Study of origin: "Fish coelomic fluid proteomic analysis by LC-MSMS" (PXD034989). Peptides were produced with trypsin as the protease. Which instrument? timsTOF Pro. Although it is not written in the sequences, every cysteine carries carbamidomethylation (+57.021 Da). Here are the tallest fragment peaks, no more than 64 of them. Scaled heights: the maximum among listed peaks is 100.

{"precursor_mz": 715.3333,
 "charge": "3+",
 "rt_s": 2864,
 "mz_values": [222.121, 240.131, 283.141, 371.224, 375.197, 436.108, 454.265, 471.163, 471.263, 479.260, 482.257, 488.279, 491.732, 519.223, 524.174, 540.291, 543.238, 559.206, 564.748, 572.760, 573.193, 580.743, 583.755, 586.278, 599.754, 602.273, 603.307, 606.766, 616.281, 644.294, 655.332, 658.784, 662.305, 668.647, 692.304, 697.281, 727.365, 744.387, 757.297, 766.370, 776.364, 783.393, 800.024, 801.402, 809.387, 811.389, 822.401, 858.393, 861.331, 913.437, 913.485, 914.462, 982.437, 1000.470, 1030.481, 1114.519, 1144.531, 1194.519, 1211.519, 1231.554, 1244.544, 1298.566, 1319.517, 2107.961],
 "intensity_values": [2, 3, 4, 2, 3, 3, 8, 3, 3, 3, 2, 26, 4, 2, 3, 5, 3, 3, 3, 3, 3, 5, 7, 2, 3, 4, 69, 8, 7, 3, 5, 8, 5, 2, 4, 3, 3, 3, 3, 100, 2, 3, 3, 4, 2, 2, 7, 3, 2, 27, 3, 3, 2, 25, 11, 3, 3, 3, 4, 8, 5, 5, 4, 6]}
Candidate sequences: {"EKLTSNAGNDNSFYDLAER": "99%"}
PTMs: none
Molecular formula: C90H138N26O35
Precursor mass error: -1.7 ppm
Residues the ladder does not order: E1-L3, T4-A7, N9-D10, A17-R19
Interpreted peaks: 766.370 -> y6, 603.307 -> y5, 913.437 -> y7, 488.279 -> y4, 1000.470 -> y8, 1030.481 -> b10, 1231.554 -> b12, 606.766 -> y10-NH3^2, 454.265 -> b4-H2O, 616.281 -> b12^2, 655.332 -> b6-H2O, 1211.519 -> y10-H2O, 692.304 -> y12-NH3^2, 801.402 -> b8, 491.732 -> y8-H2O^2, 727.365 -> b7-NH3, 744.387 -> b7, 783.393 -> b8-H2O, 1114.519 -> y9, 471.263 -> y4-NH3, 572.760 -> b11^2, 1144.531 -> b11, 375.197 -> y3, 240.131 -> b2-H2O, 371.224 -> b3, 586.278 -> y5-NH3